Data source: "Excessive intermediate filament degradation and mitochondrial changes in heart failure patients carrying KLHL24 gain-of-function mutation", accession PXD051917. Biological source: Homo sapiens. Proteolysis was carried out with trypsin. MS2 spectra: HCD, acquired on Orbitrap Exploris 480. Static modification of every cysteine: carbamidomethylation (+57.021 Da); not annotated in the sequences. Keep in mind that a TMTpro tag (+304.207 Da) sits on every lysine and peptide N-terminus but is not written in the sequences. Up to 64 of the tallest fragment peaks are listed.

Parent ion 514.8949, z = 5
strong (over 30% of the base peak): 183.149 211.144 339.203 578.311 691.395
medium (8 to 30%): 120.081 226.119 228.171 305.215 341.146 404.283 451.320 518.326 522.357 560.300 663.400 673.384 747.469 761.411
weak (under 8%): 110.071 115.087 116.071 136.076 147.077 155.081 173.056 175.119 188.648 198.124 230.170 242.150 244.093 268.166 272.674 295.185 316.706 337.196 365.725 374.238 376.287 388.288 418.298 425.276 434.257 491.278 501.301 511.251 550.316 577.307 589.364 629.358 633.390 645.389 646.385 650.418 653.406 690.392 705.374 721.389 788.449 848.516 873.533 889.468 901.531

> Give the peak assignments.
451.32 -> y1; 522.36 -> y2; 650.42 -> y3; 747.47 -> y4; 374.24 -> y4++; 848.52 -> y5; 404.28 -> b1; 518.33 -> b2; 589.36 -> b3; 646.39 -> b4; 761.41 -> b5; 889.47 -> b6; 633.39 -> y3-NH3; 365.73 -> y4-NH3++; 501.30 -> b2-NH3; 629.36 -> b4-NH3; 376.29 -> a1; 226.12 -> int PGA; 244.09 -> int AGD; 268.17 -> int LGP; 341.15 -> int DQP; 425.28 -> int PLIT; 511.25 -> int PGADLG; 305.22 -> tag ion

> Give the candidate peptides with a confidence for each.
VNAGDQPGADLGPLITPQAK (firm)

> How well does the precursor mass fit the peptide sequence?
Calculation gives m/z 514.8945, hence an error of +0.8 ppm.

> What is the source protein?
Methylmalonate-semialdehyde/malonate-semialdehyde dehydrogenase [acylating], mitochondrial (ALDH6A1, Q02252), residues 345 to 364.